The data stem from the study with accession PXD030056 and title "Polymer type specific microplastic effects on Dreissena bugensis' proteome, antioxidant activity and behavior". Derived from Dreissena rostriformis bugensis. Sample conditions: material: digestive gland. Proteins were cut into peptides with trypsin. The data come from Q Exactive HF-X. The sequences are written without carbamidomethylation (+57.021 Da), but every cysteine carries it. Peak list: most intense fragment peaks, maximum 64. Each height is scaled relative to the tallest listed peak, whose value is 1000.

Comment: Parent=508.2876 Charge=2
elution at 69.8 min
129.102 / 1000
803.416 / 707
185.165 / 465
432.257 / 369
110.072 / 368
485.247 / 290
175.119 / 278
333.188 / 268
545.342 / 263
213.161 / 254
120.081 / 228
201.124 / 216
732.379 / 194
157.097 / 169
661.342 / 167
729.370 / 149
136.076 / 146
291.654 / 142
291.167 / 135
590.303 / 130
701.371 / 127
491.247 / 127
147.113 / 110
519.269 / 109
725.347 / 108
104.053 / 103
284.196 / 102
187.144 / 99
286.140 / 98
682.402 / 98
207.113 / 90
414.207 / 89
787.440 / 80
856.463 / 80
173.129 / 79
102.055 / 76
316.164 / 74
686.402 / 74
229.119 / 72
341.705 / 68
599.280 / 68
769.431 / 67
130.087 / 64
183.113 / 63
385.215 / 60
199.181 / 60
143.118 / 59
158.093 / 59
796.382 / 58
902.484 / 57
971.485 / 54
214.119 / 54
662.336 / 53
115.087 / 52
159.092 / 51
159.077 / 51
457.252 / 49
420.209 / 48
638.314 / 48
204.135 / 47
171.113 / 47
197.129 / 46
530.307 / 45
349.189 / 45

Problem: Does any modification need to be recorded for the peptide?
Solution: No, nothing to report.

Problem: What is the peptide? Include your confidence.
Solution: LVAAAAWSAR
Assignment confidence: very strong, 99%
Lower-ranked matches: nothing close

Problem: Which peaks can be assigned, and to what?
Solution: y1 = 175.119 | y3 = 333.188 | y4 = 519.269 | y5 = 590.303 | y6 = 661.342 | y7 = 732.379 | y8 = 803.416 | y9 = 902.484 | b2 = 213.161 | b3 = 284.196 | y1-17 = 158.093 | y3-17 = 316.164 | a2 = 185.165 | internal AAA = 214.119 | W immonium = 159.092

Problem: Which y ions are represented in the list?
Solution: y1, y3, y4, y5, y6, y7, y8 and y9.

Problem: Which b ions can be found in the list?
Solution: b2 and b3.

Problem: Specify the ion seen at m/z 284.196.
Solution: m/z 284.196 is identified as b3, representing the first 3 residues (LVA), charge 1+.